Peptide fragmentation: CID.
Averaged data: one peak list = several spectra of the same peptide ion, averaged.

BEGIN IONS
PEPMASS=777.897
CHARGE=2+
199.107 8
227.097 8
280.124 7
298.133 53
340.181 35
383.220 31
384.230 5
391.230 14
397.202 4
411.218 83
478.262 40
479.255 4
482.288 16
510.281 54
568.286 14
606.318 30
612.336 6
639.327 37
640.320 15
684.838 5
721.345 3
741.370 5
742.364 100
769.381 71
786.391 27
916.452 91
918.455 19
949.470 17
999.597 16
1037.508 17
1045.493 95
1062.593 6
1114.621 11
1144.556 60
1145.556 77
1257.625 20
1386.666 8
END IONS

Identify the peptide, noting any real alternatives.
APEIVEFYQSLMK (secure)

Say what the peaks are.
internal PE-28 (199.11); internal PE (227.10); b3-18 (280.12); b3 (298.13); internal PEI (340.18); a4 (383.22); a4 isotope (384.23); y3 (391.23); b4 (411.22); y4 (478.26); a5 (482.29); b5 (510.28); internal PEIVE (568.29); y5 (606.32); b6 (639.33); b6 isotope (640.32); y11-18^2 (684.84); y12^2 (742.36); y6 (769.38); b7 (786.39); y7 (916.45); b8 (949.47); y8 (1045.49); y9 (1144.56); y9 isotope (1145.56); y10 (1257.63); y11 (1386.67)

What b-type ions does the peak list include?
b3, b4, b5, b6, b7 and b8.

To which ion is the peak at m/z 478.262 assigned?
m/z 478.262, ion y4, the last 4 residues (SLMK), charge 1+.